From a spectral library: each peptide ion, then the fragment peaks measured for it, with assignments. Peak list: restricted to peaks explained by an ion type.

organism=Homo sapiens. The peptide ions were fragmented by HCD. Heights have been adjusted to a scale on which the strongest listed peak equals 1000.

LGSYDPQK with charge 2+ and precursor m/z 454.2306
129.103|42 [y1-H2O+]  143.118|98 [a2+]  147.113|53 [y1+]
171.113|294 [b2+]  226.119|201 [PQ internal]  258.145|82 [b3+]
372.225|1000 [y3+]  388.684|79 [y7-H2O++]  487.255|167 [y4+]
650.312|68 [y5+]  737.346|413 [y6+]  776.355|172 [y7-H2O+]
794.370|994 [y7+]
Match probability: 99%

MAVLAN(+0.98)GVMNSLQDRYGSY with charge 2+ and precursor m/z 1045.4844
101.071|112 [imm(Q)]  104.053|113 [imm(M)]  136.075|254 [imm(Y)]
143.117|71 [AV-CO internal]  157.132|74 [LA-CO internal]  171.112|71 [AV internal]
175.089|182 [a2+]  185.128|60 [LA internal]  185.164|104 [VL-CO internal]
203.084|875 [b2+]  213.158|114 [VL internal]  272.122|58 [N(+0.98)GV internal]
284.196|179 [AVL internal]  302.151|1000 [b3+]  315.164|59 [NSL internal]
355.232|140 [AVLA internal]  387.242|80 [a4+]  415.234|153 [b4+]
458.274|65 [a5+]  486.272|60 [b5+]  645.293|231 [y5+]
760.317|133 [y6+]  838.365|66 [y15++]  888.374|166 [y7+]
1001.453|126 [y8+]  1088.491|149 [y9+]  1202.538|203 [y10+]
1333.575|342 [y11+]  1432.658|102 [y12+]  1489.652|216 [y13+]
1604.692|428 [y14+]  1675.739|275 [y15+]
Match probability: 99%

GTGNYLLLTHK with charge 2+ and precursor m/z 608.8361
110.072|157 [imm(H)]  129.102|77 [y1-H2O+]  130.086|69 [y1-NH3+]
131.081|322 [a2+]  136.075|389 [imm(Y)]  141.066|83 [b2-H2O+]
147.112|195 [y1+]  159.076|309 [b2+]  172.071|43 [GN internal]
198.086|216 [b3-H2O+]  239.113|262 [TH internal]  249.158|70 [YL-CO internal]
266.159|215 [y2-H2O+]  273.117|47 [TGN internal]  277.154|51 [YL internal]
284.171|491 [y2+]  312.129|75 [b4-H2O+]  330.141|131 [b4+]
335.134|79 [GNY internal]  385.217|575 [y3+]  465.208|52 [a5+]
465.281|75 [LLTH internal]  476.179|174 [b5-NH3+]  480.288|152 [y4-H2O+]
493.200|71 [b5+]  498.300|599 [y4+]  501.288|48 [y8++]
589.260|75 [b6-NH3+]  593.372|59 [y5-H2O+]  599.833|72 [precursor-H2O++]
600.319|52 [precursor-NH3++]  611.385|1000 [y5+]  706.460|65 [y6-H2O+]
724.469|919 [y6+]  887.528|449 [y7+]  1001.569|81 [y8+]
1058.594|269 [y9+]  1059.593|301 [y9+ iso1]
Match probability: 99%

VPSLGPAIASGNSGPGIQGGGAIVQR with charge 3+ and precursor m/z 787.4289
155.082|95 [GP internal]  175.119|97 [y1+]  212.104|62 [GPG internal]
268.165|61 [LGP internal]  284.161|31 [b3+]  286.149|28 [y2-NH3+]
303.178|93 [y2+]  355.196|29 [PSLG internal]  396.225|72 [PGIQ internal]
402.246|142 [y3+]  515.333|100 [y4+]  576.830|252 [y12++]
586.369|30 [y5+]  605.336|72 [y13++]  622.358|37 [b7+]
643.390|86 [y6+]  700.415|222 [y7+]  735.443|203 [b8+]
757.433|1000 [y8+]  806.479|111 [b9+]  868.458|176 [y9-NH3+]
885.492|891 [y9+]  945.504|30 [y21-NH3++]  998.579|74 [y10+]
1055.590|113 [y11+]  1064.572|26 [b12+]  1151.615|38 [b13+]
1152.636|147 [y12+]  1190.609|58 [b14-H2O+]  1191.611|69 [b14-NH3+]
1208.633|156 [b14+]  1209.639|179 [b14+ iso1]  1345.680|33 [b16-NH3+]
1362.700|89 [b16+]
Match probability: 99%

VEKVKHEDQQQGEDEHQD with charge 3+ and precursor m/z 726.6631
201.124|579 [a2+]  229.118|381 [b2+]  244.093|350 [y2-H2O+]
245.077|319 [y2-NH3+]  262.104|349 [y2+]  267.108|167 [HE internal]
357.214|167 [b3+]  399.165|319 [y3+]  456.283|288 [b4+]
483.256|254 [b8++]  510.194|150 [y4-H2O+]  528.205|361 [y4+]
547.289|221 [b9++]  602.806|152 [b10-NH3++]  603.311|155 [b10-NH3++ iso1]
611.315|510 [b10++]  643.230|190 [y5+]  650.628|222 [y16+++]
666.839|143 [b11-NH3++]  675.346|479 [b11++]  693.640|220 [y17+++]
703.428|131 [b6-H2O+]  720.990|776 [precursor-NH3+++]  797.805|375 [y13++]
825.894|275 [b14++]  829.297|1000 [y7+]  861.854|241 [y14++]
881.903|143 [b15-NH3++]  890.414|257 [b15++]  911.393|283 [y15++]
940.330|518 [y8-NH3+]  950.432|150 [b16-NH3++]  957.364|365 [y8+]
958.939|376 [b16++]  965.505|257 [b8+]  966.927|183 [y16-NH3++]
975.434|357 [y16++]  1039.955|132 [y17++]  1093.562|167 [b9+]
1196.453|200 [y10-NH3+]  1221.629|135 [b10+]
Match probability: 99%